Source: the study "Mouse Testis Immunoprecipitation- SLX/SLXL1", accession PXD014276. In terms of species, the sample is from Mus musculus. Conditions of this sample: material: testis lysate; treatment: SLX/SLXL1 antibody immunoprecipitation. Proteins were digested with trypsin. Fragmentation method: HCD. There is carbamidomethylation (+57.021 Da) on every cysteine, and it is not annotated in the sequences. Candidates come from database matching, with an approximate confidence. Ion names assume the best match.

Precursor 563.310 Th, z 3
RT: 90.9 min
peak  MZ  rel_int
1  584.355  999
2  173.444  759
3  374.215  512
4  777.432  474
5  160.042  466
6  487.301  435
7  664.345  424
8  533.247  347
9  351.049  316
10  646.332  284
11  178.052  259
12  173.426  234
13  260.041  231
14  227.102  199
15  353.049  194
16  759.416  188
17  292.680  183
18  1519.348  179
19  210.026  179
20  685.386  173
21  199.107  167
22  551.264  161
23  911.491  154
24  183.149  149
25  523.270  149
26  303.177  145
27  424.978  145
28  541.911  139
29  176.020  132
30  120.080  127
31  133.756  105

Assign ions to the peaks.
int. TP (199.107), int. PE (227.102), y6++ (292.680), y3 (303.177), y4 (374.215), y5 (487.301), b5-H2O (533.247), b5 (551.264), y6 (584.355), b6-H2O (646.332), b6 (664.345), y7 (685.386), b7-H2O (759.416), b7 (777.432), y9 (911.491)

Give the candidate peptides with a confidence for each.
{"EGNLHIIPETPLAGAR": 0.99}